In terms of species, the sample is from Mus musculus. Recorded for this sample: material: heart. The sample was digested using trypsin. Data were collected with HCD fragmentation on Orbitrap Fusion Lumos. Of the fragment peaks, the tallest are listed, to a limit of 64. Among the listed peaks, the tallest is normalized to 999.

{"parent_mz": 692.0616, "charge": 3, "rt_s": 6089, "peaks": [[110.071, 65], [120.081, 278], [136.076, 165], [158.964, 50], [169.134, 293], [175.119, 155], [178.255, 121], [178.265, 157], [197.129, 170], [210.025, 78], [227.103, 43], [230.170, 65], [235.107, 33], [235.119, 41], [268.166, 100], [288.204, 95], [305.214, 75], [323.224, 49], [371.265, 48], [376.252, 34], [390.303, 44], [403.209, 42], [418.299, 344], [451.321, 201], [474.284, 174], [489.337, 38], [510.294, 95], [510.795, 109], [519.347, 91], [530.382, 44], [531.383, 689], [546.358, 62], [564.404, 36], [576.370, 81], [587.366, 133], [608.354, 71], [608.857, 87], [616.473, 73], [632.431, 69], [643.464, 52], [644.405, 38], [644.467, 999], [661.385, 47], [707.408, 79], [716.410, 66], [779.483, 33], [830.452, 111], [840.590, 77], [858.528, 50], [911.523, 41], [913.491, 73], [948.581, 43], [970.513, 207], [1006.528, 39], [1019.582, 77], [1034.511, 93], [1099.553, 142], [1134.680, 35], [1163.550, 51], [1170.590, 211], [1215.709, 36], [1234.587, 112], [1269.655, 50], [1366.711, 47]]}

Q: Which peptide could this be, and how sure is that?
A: (+304.21)-LLIPVAEGM(+15.99)NEIWLR (prob. 0.99)

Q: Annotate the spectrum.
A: 169.134 internal PV-CO, 175.119 y1, 197.129 internal PV, 268.166 internal PVA, 288.204 y2, 305.214 cleaved tag, 390.303 a1, 418.299 b1, 474.284 y3, 531.383 b2, 587.366 y4, 616.473 a3, 644.467 b3, 716.410 y5, 830.452 y6, 840.590 b5, 913.491 y7-CH4SO, 970.513 y8-CH4SO, 1034.511 y8, 1099.553 y9-CH4SO, 1163.550 y9, 1170.590 y10-CH4SO, 1234.587 y10, 1269.655 y11-CH4SO, 1366.711 y12-CH4SO